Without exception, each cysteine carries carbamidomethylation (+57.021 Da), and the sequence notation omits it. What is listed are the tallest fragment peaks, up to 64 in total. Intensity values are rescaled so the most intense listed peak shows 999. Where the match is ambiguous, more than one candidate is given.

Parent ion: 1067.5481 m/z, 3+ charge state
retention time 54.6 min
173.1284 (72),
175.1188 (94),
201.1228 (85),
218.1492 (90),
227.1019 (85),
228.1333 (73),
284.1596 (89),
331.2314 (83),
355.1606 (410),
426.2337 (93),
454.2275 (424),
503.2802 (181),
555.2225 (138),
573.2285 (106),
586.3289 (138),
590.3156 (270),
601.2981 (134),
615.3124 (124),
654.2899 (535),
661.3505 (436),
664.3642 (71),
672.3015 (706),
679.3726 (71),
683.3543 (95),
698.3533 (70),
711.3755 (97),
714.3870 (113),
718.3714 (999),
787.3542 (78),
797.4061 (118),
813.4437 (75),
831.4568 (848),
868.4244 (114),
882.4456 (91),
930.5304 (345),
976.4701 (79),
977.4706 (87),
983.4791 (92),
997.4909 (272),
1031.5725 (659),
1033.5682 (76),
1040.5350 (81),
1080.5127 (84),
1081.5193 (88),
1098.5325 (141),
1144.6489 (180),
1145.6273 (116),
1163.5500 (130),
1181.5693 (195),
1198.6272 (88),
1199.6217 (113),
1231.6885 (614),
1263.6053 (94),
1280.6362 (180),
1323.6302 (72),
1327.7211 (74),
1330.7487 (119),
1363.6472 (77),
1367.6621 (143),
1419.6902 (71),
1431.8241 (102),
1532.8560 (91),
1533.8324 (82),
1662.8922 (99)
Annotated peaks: 218.1492 [y2]; 331.2314 [y3]; 503.2802 [y5]; 590.3156 [y6]; 661.3505 [y7]; 718.3714 [y8]; 831.4568 [y9]; 930.5304 [y10]; 1031.5725 [y11]; 1144.6489 [y12]; 1231.6885 [y13]; 1330.7487 [y14]; 1431.8241 [y15]; 1532.8560 [y16]; 573.2285 [b5]; 672.3015 [b6]; 882.4456 [b8]; 983.4791 [b9]; 201.1228 [y2-NH3]; 813.4437 [y9-H2O]; 555.2225 [b5-H2O]; 654.2899 [b6-H2O]; 227.1019 [internal PE]; 228.1333 [internal QV]; 355.1606 [internal PEQ]; 454.2275 [internal PEQV]; 664.3642 [internal PEQVPL]
Suggested sequence: SMPEQVPLTELENAETTVSITVIGASGDLAK, 99%
PTMs: none; Precursor error: +1.7 ppm; Intensity explained: 67%; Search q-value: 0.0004; Precursor neutral mass: 3199.622 Da; Order not shown by the fragments: S1-Q5, P7-L8, E10-E15, G27-D28, A30-K31

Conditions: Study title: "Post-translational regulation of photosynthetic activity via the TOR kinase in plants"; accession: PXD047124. Sample organism: Nicotiana benthamiana. The sample: material: leaf; treatment: AZD-8055 (TOR inhibitor); dose: 10 µM. Peptides were produced with trypsin as the protease. Setup: Q Exactive, HCD.